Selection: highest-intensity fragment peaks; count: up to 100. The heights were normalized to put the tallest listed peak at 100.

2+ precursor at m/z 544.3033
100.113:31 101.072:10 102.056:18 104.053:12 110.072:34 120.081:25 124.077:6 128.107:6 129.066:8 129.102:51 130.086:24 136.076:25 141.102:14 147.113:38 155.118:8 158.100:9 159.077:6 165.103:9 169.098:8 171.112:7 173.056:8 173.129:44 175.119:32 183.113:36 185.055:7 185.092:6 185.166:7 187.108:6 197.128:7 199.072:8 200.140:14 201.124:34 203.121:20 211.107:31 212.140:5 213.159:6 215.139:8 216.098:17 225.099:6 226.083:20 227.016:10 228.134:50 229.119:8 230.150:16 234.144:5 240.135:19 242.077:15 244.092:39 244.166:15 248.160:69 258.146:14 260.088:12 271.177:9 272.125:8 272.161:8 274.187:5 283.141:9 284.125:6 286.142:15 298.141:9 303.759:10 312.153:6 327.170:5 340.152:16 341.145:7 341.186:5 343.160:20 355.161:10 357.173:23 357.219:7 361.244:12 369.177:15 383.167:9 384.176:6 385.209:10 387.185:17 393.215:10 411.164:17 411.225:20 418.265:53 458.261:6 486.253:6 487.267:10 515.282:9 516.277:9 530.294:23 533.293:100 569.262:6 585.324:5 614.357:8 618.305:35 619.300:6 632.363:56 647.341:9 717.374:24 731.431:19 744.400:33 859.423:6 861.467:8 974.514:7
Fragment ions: 147.11 -> y1 +K, 248.16 -> y2 +T, 361.24 -> y3 +L, 418.27 -> y4 +G, 533.29 -> y5 +N(+0.98), 632.36 -> y6 +V, 731.43 -> y7 +V, 974.51 -> y9 +NE, 228.13 -> b2 +IN, 357.17 -> b3 +E, 129.10 -> y1-H2O, 130.09 -> y1-NH3, 230.15 -> y2-H2O, 515.28 -> y5-H2O, 258.15 -> y5-H2O++, 614.36 -> y6-H2O, 211.11 -> b2-NH3, 340.15 -> b3-NH3, 200.14 -> a2, 272.13 -> internal VN(+0.98)G, 272.16 -> internal GLT, 286.14 -> internal N(+0.98)GL, 343.16 -> internal NEV, 385.21 -> internal VN(+0.98)GL, 387.19 -> internal N(+0.98)GLT, 102.06 -> immonium E
Possible peptides:
1. INEVVN(+0.98)GLTK (confident)
Modifications: deamidation on N6; Elemental formula: C47H82N12O17; Mass error: -0.0 ppm; From protein: Platelet-activating factor acetylhydrolase IB subunit beta homolog (Paf-AHalpha, Q9VXP4); Position in protein: 151-160; Taxon: Drosophila melanogaster; Observed mass: 1086.592 Da

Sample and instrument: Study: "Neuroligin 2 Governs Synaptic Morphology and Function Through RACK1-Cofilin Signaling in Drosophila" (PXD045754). This one is from Drosophila melanogaster. The study asks how Drosophila Neuroligin 2 (DNlg2) controls F-actin assembly at the neuromuscular junction. Mass spectrometry was used to find DNlg2-interacting proteins. One experiment used GFP-Trap pull-down of EGFP-tagged DNlg2 against a GFP-only control. The other used GST pull-downs of the extracellular and intracellular DNlg2 fragments incubated with adult fly head lysate. The sample: extract: affinity pull-down. Digestion was done with trypsin. The fragmentation method was HCD, and the measurements were made on Q Exactive.